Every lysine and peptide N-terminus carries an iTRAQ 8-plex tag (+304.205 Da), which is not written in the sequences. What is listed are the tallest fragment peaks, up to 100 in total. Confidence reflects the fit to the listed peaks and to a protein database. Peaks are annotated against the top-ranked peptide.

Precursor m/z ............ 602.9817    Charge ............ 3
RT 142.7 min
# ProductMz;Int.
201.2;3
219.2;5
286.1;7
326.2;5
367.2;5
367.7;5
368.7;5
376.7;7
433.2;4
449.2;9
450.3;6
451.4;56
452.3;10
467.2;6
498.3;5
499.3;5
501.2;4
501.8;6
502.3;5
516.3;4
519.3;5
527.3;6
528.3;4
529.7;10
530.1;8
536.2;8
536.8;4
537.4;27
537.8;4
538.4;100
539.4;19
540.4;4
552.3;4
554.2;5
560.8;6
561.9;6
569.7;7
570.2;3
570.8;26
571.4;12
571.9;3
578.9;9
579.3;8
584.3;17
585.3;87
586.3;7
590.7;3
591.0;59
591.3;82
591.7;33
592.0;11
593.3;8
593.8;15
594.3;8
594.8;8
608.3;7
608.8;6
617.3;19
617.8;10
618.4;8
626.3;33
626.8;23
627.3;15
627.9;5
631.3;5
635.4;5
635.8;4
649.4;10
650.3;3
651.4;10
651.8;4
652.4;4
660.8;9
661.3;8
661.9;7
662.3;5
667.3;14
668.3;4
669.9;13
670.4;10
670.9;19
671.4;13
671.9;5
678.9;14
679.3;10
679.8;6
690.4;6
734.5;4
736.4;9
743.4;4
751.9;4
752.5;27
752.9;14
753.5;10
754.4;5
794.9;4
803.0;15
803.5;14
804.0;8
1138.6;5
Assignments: b6++ 449.2, y1+ 451.4, y1+ M+1 452.3, y2+ 538.4, y2+ M+1 539.4, b8++ 570.8, y8++ 585.3, b9-H2O++ 626.3, b9++ 635.4, y3-H2O+ 649.4, y3-H2O+ M+1 650.3, y3+ 667.3, y3+ M+1 668.3, b10-H2O++ 669.9, b10++ 678.9, b4-H2O+ 734.5, b4+ 752.5
Sequence: VHPNGSDEESK [very likely]
Modified residues: only the fixed ones
Formula: C62[13C]14H123N21[15N]2O27
Intensity explained: 36%
From protein: Speckle-type BTB/POZ protein family member 2 (Spopfm2, Q3UTC4)
Location: 59-69
Taxon: Mus musculus
Measured neutral mass: 1805.923 Da

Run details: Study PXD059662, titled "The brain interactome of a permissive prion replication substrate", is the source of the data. Origin (species): Mus musculus. The study asks whether bank vole prion protein (BVPrP), a near-universal prion acceptor, has a different protein interaction network than mouse PrP in brain. Brains of knock-in mice expressing BVPrP, wild-type mice and PrP knockout controls were crosslinked in vivo by formaldehyde perfusion, PrP complexes were immunoprecipitated, and interactomes were compared by iTRAQ-labelled mass spectrometry. Sample details: material: brain; treatment: in vivo formaldehyde crosslinking (transcardiac perfusion); extract: anti-PrP immunoprecipitation eluate (HuM-D18 Fab), tryptic peptides. The digestion used trypsin. Instrument: Orbitrap Fusion; fragmentation: CID. Expect fragment mass errors of up to 0.5 m/z.